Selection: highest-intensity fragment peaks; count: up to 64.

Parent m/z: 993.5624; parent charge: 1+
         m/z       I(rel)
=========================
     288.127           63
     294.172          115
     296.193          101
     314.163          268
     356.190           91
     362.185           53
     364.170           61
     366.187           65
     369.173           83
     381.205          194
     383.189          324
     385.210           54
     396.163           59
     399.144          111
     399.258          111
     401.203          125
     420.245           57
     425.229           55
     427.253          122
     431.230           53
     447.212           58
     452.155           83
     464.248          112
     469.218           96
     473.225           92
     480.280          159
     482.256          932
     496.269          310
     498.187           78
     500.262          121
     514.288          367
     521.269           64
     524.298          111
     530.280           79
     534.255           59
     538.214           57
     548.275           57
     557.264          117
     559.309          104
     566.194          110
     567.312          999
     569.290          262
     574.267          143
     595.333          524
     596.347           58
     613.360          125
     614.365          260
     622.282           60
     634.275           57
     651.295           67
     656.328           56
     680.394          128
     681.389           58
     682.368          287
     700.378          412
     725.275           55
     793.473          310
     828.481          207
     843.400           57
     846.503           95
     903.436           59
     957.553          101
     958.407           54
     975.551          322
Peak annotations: 294.172 y2 +KF, 381.205 y3 +S, 480.280 y4 +V, 567.312 y5 +S, 680.394 y6 +I, 793.473 y7 +L, 314.163 b3 +AEL, 427.253 b4 +I, 514.288 b5 +S, 613.360 b6 +V, 700.378 b7 +S, 828.481 b8 +K, 496.269 b5-H2O, 595.333 b6-H2O, 682.368 b7-H2O, 399.258 a4, 975.551 prec-H2O, 681.389 y6 isotope
ID: AELISVSKF
Confidence: confident
Modifications: none
Elemental formula: C46H76N10O14
Monoisotopic mass: 992.5542 Da
Precursor error: +0.9 ppm
Backbone bonds with an ion: 7 of 8
Source protein: Scavenger receptor cysteine-rich type 1 protein M130 (CD163, Q86VB7)
Protein's organism: Homo sapiens
Stretches of unproven order: A1-E2

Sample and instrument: The specimen is from Homo sapiens. The sample: material: pleural effusion cells; clinical group: epithelioid malignant pleural mesothelioma; extract: HLA class I peptides (W6/32 immunoprecipitation). Digestion protocol: none (no protease). The peptides were measured on Bruker Daltonics timsTOF series.